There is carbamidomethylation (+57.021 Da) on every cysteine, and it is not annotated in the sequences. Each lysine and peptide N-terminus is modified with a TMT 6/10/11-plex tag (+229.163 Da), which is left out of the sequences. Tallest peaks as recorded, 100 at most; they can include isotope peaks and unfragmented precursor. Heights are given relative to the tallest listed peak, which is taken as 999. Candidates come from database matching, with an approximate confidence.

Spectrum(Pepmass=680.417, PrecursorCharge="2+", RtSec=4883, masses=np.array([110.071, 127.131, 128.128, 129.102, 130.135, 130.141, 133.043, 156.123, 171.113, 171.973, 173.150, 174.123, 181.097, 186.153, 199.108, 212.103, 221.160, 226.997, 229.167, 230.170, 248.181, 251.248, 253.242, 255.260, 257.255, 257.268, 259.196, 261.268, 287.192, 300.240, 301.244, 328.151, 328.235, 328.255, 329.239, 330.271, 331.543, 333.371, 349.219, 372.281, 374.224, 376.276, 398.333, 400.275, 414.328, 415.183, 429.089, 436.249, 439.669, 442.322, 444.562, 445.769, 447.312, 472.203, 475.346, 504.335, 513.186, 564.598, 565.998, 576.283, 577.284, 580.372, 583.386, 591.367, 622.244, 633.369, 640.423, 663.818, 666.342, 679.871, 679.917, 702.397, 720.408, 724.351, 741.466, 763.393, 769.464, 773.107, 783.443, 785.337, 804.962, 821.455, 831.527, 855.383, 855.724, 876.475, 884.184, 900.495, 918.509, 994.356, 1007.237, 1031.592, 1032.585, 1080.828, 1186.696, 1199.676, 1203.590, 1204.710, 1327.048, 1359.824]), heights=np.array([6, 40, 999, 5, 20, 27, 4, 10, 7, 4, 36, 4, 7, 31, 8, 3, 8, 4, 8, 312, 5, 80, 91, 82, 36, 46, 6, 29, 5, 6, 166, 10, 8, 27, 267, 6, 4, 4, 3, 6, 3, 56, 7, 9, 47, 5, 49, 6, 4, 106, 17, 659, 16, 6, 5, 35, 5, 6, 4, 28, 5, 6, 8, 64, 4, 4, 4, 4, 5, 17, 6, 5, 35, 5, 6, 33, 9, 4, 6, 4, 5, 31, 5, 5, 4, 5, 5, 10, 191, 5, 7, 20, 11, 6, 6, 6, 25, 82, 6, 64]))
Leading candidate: VIPTESGAK
Confidence in the match: 99%
Molecular formula: C55[13C]8H108N12[15N]2O18
Backbone bonds with an ion: 8 of 8
Protein match: BAAT/Acyl-CoA thioester hydrolase C-terminal domain-containing protein (A0A3Q2E0I6)
Residues: 168-176
Stretches of unproven order: none
Assignments:
reporter: 128.128
intact tag: 230.170
b1: 329.239
y7: 918.509
a1: 301.244
b2: 442.322
y4: 591.367
p: 1359.824
y1: 376.276
a2: 414.328
reporter: 127.131
y5: 720.408
y3: 504.335
y6: 821.455
reporter: 130.141
y8: 1031.592
reporter: 130.135
y2: 447.312
y7-H2O: 900.495
internal PTE: 328.151
b5: 769.464
a5: 741.466
internal PTESG: 472.203
y5-H2O: 702.397
internal PTES: 415.183
b4: 640.423

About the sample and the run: The material is from Cyprinodon variegatus. Proteins were cut into peptides with trypsin. Tandem mass spectra were obtained on LTQ Orbitrap Elite.